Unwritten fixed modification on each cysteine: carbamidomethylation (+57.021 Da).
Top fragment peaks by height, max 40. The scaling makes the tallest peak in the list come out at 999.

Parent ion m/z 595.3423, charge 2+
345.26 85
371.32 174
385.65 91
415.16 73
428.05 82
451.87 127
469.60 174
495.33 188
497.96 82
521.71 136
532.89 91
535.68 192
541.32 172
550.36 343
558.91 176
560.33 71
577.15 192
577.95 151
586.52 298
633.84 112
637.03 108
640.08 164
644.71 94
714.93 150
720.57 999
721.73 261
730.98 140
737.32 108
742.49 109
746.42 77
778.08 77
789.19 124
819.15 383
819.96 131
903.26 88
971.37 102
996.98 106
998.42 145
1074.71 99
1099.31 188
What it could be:
1. (+42.01)-TVKVGINGFGR: medium
2. TVK(+42.01)VGINGFGR: very low
The site of the modification is ambiguous.
Protein match: Glyceraldehyde-3-phosphate dehydrogenase (C8U37_105161, A0A2T5IN64) | Residues: 2-12 | Species: Trichococcus patagoniensis | Measured neutral mass: 1188.670 Da
Fragment ions for the first candidate: 371.32 b3+; 550.36 y5+; 586.52 parent-H2O++; 720.57 y7+; 721.73 y7+ iso1; 819.15 y8+; 819.96 y8+ iso1

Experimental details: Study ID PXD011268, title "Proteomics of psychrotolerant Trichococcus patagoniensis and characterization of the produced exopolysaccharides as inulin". The sample is from Trichococcus patagoniensis. The sample: strain: DSM 18806T; material: cells; treatment: growth at 0 °C; extract: French press lysate, in-gel tryptic digest; fraction: gel slice c. Digestion of the proteins employed trypsin. These are CID spectra acquired on LTQ Orbitrap. Fragments were measured at unit resolution, so match them within 0.5 m/z.